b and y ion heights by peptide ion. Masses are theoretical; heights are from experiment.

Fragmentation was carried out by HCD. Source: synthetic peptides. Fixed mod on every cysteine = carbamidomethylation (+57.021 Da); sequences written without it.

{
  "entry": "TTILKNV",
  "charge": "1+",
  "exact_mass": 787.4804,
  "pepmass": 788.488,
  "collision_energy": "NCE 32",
  "peaks": {"203.103": [40, "b2"], "232.129": [12, "y2"], "316.187": [100, "b3"], "360.224": [76, "y3"], "429.271": [40, "b4"], "473.308": [30, "y4"], "557.366": [10, "b5"], "586.392": [8, "y5"], "671.409": [34, "b6"]}
}

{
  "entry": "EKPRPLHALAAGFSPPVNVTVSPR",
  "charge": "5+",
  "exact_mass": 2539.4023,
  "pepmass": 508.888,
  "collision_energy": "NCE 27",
  "peaks": {"175.119": [4, "y1"], "229.640": [2, "y4 2+"], "272.172": [8, "y2"], "280.164": [6, "y5 2+"], "304.679": [1, "b5 2+"], "329.698": [2, "y6 2+"], "348.210": [3, "b9 3+"], "359.204": [45, "y3"], "371.889": [4, "b10 3+"], "395.568": [2, "b11 3+"], "414.575": [6, "b12 3+"], "429.751": [4, "b7 2+"], "458.272": [81, "y4"], "463.598": [3, "b13 3+"], "465.269": [13, "b8 2+"], "484.780": [12, "y9 2+"], "492.609": [25, "b14 3+"], "521.811": [17, "b9 2+"], "524.960": [14, "b15 3+"], "533.306": [69, "y10 2+"], "557.330": [27, "b10 2+"], "559.320": [100, "y5"], "576.822": [8, "y11 2+"], "590.333": [8, "b17 3+"], "592.849": [20, "b11 2+"], "608.352": [6, "b5"], "621.359": [93, "b12 2+"], "628.348": [4, "b18 3+"], "650.356": [2, "y12 2+"], "658.388": [22, "y6"], "661.371": [4, "b19 3+"], "678.867": [2, "y13 2+"], "694.893": [51, "b13 2+"], "714.386": [2, "y14 2+"], "729.411": [68, "y21 3+"], "738.410": [60, "b14 2+"], "772.431": [35, "y7"], "786.936": [5, "b15 2+"], "871.500": [6, "y8"], "884.996": [10, "b17 2+"], "942.018": [8, "b18 2+"], "968.552": [12, "y9"], "1042.616": [2, "b9"]}
}

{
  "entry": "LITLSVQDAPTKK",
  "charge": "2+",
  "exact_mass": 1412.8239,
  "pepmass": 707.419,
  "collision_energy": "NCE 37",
  "peaks": {"147.113": [9, "y1"], "227.175": [75, "b2"], "275.208": [19, "y2"], "328.223": [40, "b3"], "376.255": [8, "y3"], "394.219": [3, "y7 2+"], "441.307": [1, "b4"], "443.753": [2, "y8 2+"], "473.308": [100, "y4"], "487.269": [5, "y9 2+"], "543.811": [2, "y10 2+"], "544.345": [62, "y5"], "594.335": [3, "y11 2+"], "659.372": [26, "y6"], "787.431": [26, "y7"], "886.499": [24, "y8"], "973.531": [61, "y9"], "1086.615": [21, "y10"], "1187.663": [40, "y11"]}
}

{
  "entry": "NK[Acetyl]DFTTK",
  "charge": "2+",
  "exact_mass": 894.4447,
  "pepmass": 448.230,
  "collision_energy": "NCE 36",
  "peaks": {"147.113": [72, "y1"], "248.160": [100, "y2"], "285.156": [38, "b2"], "349.208": [61, "y3"], "391.208": [5, "y6 2+"], "400.183": [14, "b3"], "496.277": [62, "y4"], "547.251": [2, "b4"], "611.304": [63, "y5"], "781.409": [13, "y6"]}
}

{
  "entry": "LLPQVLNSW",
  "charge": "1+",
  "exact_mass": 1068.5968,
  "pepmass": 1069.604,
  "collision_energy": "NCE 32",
  "peaks": {"205.097": [6, "y1"], "227.175": [8, "b2"], "292.129": [14, "y2"], "324.228": [3, "b3"], "406.172": [11, "y3"], "452.287": [17, "b4"], "519.256": [6, "y4"], "551.355": [64, "b5"], "618.325": [11, "y5"], "664.439": [17, "b6"], "843.436": [100, "y7"], "865.514": [3, "b8"], "956.520": [3, "y8"]}
}

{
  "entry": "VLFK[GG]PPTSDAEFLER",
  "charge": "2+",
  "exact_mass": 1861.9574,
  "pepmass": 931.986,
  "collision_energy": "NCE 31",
  "peaks": {"175.119": [2, "y1"], "213.160": [14, "b2"], "360.228": [3, "b3"], "564.314": [3, "y4"], "582.780": [4, "y10 2+"], "602.366": [17, "b4"], "631.307": [44, "y11 2+"], "752.376": [9, "y12 2+"], "764.394": [7, "y6"], "879.421": [1, "y7"], "966.453": [2, "y8"], "1067.500": [2, "y9"], "1164.553": [13, "y10"], "1261.606": [100, "y11"], "1503.744": [2, "y12"]}
}